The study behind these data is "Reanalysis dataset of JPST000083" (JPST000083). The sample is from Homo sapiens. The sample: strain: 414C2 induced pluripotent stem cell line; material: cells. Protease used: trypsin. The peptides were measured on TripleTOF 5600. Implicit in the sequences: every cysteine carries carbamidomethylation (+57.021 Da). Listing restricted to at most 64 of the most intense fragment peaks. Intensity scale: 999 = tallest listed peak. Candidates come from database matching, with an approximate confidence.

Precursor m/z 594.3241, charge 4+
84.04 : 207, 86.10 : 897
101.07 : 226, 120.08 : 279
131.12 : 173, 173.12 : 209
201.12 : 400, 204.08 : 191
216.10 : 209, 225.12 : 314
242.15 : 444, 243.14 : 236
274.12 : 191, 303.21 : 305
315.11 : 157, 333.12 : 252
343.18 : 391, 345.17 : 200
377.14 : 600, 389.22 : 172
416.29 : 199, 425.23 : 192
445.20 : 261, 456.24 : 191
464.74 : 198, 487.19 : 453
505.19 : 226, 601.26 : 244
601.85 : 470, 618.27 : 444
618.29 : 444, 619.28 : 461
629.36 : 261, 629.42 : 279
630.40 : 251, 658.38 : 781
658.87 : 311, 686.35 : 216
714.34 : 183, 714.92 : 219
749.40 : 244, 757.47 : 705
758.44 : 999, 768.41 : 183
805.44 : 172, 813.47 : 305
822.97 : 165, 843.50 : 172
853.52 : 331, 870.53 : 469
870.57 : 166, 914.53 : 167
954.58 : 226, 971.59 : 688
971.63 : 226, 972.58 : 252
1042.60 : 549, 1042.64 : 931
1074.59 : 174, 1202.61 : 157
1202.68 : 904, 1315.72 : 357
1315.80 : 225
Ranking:
* IQFNDLQSLLCATLQNVLRK (confidence 0.99)
PTMs: only the fixed ones; Precursor mass error: -7.0 ppm; Bonds covered: 14 of 19; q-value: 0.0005; Protein: Importin subunit beta-1 (KPNB1, Q14974); Species: Homo sapiens; Observed mass: 2373.267 Da
Ion assignments:
y2 303.21
y3 416.29
y5 629.42
y6 757.47
y7 870.57
y8 971.59
y9 1042.64
y10 1202.68
y11^2 658.38
y12^2 714.92
y13^2 758.44
b2 242.15
b3 389.22
b5 618.29
y7-17 853.52
y8-17 954.58
y14-18^2 813.47
b2-17 225.12
b5-17 601.26
b6-17 714.34
int. SL 201.12
int. QS 216.10
int. LC 274.12
int. CAT-18 315.11
int. CAT 333.12
Q-17 immonium 84.04
L/I immonium 86.10
Q immonium 101.07
F immonium 120.08